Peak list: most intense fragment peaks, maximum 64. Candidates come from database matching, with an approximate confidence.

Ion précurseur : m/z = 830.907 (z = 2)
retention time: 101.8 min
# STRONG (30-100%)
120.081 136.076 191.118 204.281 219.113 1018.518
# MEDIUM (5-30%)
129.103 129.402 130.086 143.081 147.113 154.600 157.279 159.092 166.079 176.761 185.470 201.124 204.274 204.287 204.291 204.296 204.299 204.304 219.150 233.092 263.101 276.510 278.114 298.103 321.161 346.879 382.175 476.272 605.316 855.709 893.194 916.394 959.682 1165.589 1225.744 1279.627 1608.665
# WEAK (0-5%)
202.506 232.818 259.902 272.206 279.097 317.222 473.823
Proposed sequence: AFYNFGGWLEDTIK
Est. probability: 99%
Runners-up: n/a
Modified residues: none; Theoretical neutral mass: 1659.7933 Da; Share of listed intensity explained: 58%; Backbone bonds with an ion: 7 of 13; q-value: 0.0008; Order not fixed by the main ion series: A1-F2, G6-L9, D11-I13
Assigned peaks:
120.08	Imm-F
129.10	y1-H2O
130.09	y1-NH3
136.08	Imm-Y
147.11	y1
159.09	Imm-W
191.12	a2
219.11	b2
278.11	internal YN
382.18	b3
476.27	y4
605.32	y5
1018.52	y9
1165.59	y10
1279.63	y11

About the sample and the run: Digestion: trypsin. The instrument used was Q Exactive.